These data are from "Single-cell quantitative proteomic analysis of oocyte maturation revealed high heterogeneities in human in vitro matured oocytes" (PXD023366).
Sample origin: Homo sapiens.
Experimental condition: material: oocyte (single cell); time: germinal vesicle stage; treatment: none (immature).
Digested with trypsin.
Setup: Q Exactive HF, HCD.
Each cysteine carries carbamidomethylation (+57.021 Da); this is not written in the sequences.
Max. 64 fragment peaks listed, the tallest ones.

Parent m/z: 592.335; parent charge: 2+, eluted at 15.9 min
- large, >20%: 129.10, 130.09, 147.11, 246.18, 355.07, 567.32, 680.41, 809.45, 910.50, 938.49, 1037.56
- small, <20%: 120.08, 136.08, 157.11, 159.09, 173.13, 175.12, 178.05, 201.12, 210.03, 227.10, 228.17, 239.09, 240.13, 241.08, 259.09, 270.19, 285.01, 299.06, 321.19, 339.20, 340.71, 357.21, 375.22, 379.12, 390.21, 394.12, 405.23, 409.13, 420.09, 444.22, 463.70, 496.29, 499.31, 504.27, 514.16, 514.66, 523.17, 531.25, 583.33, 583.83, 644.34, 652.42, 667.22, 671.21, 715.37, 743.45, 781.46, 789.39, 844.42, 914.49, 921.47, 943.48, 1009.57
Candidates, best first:
* RLPEAIEEVK | high, 90%
Modified residues: none
Calculated mass: 1182.6608 Da
Explained intensity: 70%
Bond coverage: 7 of 9
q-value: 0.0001
Protein's organism: Homo sapiens
Stretches of unproven order: R1-L2, P3-E4
Peak identities: 129.10 -> y1-18; 130.09 -> y1-17; 147.11 -> y1; 227.10 -> PE internal; 228.17 -> y2-18; 241.08 -> EE-18 internal; 246.18 -> y2; 259.09 -> EE internal; 270.19 -> b2; 340.71 -> b6^2+; 357.21 -> y3-18; 375.22 -> y3; 405.23 -> b7^2+; 496.29 -> b4; 504.27 -> y4; 567.32 -> b5; 583.33 -> p-18^2+; 583.83 -> p-17^2+; 652.42 -> a6; 680.41 -> b6; 781.46 -> a7; 809.45 -> b7; 910.50 -> a8; 914.49 -> y8; 921.47 -> b8-17; 938.49 -> b8; 1009.57 -> a9; 1037.56 -> b9